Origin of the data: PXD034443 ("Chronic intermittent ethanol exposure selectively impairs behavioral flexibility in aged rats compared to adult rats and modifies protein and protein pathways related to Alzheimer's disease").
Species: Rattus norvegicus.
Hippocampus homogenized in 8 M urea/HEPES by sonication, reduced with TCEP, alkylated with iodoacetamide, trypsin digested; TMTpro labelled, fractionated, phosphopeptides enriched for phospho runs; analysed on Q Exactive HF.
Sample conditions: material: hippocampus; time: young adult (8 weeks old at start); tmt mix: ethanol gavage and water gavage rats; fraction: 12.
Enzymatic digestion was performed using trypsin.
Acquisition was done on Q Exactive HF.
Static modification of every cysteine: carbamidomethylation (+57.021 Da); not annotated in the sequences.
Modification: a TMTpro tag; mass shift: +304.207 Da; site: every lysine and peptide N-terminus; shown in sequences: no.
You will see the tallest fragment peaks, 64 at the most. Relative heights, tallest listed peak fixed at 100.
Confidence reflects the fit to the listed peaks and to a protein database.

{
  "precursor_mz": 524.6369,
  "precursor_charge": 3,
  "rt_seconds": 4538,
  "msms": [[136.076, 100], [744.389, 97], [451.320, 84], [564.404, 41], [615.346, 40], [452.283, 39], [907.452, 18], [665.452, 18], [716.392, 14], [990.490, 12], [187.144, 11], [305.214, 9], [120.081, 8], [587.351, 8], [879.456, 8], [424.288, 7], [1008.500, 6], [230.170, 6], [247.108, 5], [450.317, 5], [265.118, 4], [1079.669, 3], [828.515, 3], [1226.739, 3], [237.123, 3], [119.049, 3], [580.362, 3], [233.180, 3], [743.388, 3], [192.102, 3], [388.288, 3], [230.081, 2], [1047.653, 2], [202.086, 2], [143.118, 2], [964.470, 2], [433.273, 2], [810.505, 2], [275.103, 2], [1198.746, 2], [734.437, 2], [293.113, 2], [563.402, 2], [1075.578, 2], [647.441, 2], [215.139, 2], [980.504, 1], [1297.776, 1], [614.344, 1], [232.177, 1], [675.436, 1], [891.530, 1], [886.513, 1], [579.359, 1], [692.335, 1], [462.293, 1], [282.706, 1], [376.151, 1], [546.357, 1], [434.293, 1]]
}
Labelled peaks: 451.320 y1, 564.404 y2, 282.706 y2++, 665.452 y3, 828.515 y4, 452.283 b1, 615.346 b2, 744.389 b3, 907.452 b4, 1008.500 b5, 434.293 y1-NH3, 647.441 y3-H2O, 810.505 y4-H2O, 990.490 b5-H2O, 424.288 a1, 587.351 a2, 716.392 a3, 879.456 a4, 980.504 a5, 187.144 int TL-CO, 215.139 int TL, 237.123 int YT-CO, 247.108 int YT-H2O, 265.118 int YT, 275.103 int YE-H2O, 293.113 int YE, 120.081 imm F, 136.076 imm Y, 305.214 tag ion
Call: FYEYTLK
Conf.: very high
Other contenders: nothing close
PTMs: only the fixed ones
Elemental formula: C64[13C]14H116N10[15N]4O19
Error: -0.2 ppm
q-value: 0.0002